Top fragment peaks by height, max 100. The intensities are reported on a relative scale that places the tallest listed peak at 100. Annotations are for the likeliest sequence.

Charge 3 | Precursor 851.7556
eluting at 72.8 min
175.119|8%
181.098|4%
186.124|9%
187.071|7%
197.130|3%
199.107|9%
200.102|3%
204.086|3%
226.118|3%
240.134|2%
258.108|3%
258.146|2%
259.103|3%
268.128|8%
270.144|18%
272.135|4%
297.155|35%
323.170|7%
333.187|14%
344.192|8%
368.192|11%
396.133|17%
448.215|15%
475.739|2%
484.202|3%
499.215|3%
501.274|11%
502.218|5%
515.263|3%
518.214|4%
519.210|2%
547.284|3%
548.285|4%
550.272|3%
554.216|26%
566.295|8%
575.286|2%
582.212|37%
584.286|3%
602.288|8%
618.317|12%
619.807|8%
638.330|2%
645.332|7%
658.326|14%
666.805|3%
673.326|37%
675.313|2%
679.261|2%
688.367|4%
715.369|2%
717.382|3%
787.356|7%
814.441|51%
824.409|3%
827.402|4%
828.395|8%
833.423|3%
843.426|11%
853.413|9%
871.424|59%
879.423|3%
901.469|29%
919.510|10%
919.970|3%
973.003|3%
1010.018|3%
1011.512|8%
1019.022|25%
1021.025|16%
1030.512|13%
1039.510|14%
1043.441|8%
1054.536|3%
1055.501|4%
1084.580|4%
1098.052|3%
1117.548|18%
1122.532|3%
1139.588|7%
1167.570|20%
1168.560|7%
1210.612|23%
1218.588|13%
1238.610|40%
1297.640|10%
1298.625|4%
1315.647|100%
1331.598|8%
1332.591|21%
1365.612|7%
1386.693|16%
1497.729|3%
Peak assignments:
y1	175.119
int(PT-H2O)	181.098
int(DA)	187.071
int(PV)	197.130
int(PT)	199.107
int(AQ)	200.102
int(DAA)	258.108
int(APT)	270.144
b2	272.135
int(PAQ)	297.155
y3	333.187
int(PAQA)	368.192
y4	448.215
b10-H2O^2	475.739
b5	515.263
y5	547.284
y11-H2O^2	550.272
int(PTPAQA)	566.295
b12-H2O^2	575.286
b12^2	584.286
b6	602.288
y6	618.317
b13^2	619.807
a7	645.332
y13^2	658.326
b7	673.326
y7	717.382
y8	814.441
a9	843.426
b9-H2O	853.413
b9	871.424
y9	901.469
a11	1011.512
y10	1030.512
b11	1039.510
y11	1117.548
b12	1167.570
a13	1210.612
y12	1218.588
b13	1238.610
y13-H2O	1297.640
y13-NH3	1298.625
y13	1315.647
y14	1386.693
y15-NH3	1497.729
Call: RDAATSAPTPAQAPTSESPVAVDASR, probability 0.99
PTMs: none
Formula: C105H173N33O41
Error: -0.7 ppm
Bonds covered: 19 of 25
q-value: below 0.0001
Source protein: Sulfhydryl oxidase (GFER, I0FMX4)
Residues: 42-67
Species: Macaca mulatta
Residues the ladder does not order: R1-D2, A3-T5, P8-T9, P10-A11, A24-S25

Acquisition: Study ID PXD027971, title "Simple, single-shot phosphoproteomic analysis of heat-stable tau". The study covers Macaca mulatta and Rattus norvegicus. The sample: material: dorsolateral prefrontal cortex; time: 28.6 years of age; age group: aged; extract: heat-stable fraction, total lysate (unenriched). Digestion: trypsin. Run on Q Exactive.